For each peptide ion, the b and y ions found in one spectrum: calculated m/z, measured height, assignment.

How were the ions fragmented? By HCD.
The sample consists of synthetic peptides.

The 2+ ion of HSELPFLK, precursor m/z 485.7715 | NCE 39
147.113	61	y1
225.098	34	b2
260.197	32	y2
282.642	5	b5 2+
354.141	27	b3
407.265	7	y3
467.225	100	b4
504.318	38	y4
564.278	7	b5
617.402	3	y5
711.346	21	b6
746.445	3	y6
824.430	2	b7
833.477	11	y7

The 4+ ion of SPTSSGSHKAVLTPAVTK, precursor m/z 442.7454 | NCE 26
147.113	20	y1
185.092	18	b2
248.160	8	y2
258.163	74	y5 2+
286.140	6	b3
308.687	6	y6 2+
347.229	14	y3
373.172	6	b4
384.872	4	b12 3+
418.266	24	y4
418.554	7	b13 3+
470.728	6	b10 2+
494.947	3	y15 3+
515.319	100	y5
520.262	8	b11 2+
528.630	5	y16 3+
560.981	6	y17 3+
576.804	8	b12 2+
616.366	9	y6
627.328	14	b13 2+
711.373	3	b15 2+

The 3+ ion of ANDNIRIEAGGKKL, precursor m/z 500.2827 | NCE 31
132.102	3	y1
186.087	25	b2
223.160	1	y4 2+
251.671	4	y5 2+
260.197	21	y2
287.190	12	y6 2+
301.114	7	b3
342.675	3	b6 2+
351.711	2	y7 2+
388.292	2	y3
408.253	2	y8 2+
415.157	3	b4
445.313	3	y4
463.738	2	b8 2+
486.303	28	y9 2+
499.257	2	b9 2+
502.335	14	y5
528.241	1	b5
542.846	21	y10 2+
573.372	23	y6
599.867	34	y11 2+
657.380	100	y12 2+
684.373	6	b13 2+
702.414	8	y7
714.402	52	y13 2+
797.426	2	b7
815.499	4	y8
926.469	5	b8

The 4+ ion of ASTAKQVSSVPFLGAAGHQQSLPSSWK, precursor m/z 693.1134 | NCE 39
147.113	48	y1
159.076	12	b2
260.124	3	b3
331.161	9	b4
333.192	35	y2
420.224	20	y3
459.256	9	b5
480.261	3	b10 2+
507.256	18	y4
587.315	32	b6
599.304	11	y10 2+
604.309	100	y5
604.313	100	y17 3+
627.815	6	y11 2+
663.333	9	y12 2+
686.383	16	b7
687.375	7	b14 2+
698.852	5	y13 2+
717.393	9	y6
727.363	34	y14 2+
728.380	9	y21 3+
773.415	6	b8
783.905	16	y15 2+
804.425	15	y7
857.439	10	y16 2+
860.447	19	b9
905.965	11	y17 2+
932.484	11	y8
959.516	10	b10
1060.542	11	y9
1197.601	4	y10
1254.623	9	y11
1453.718	4	y14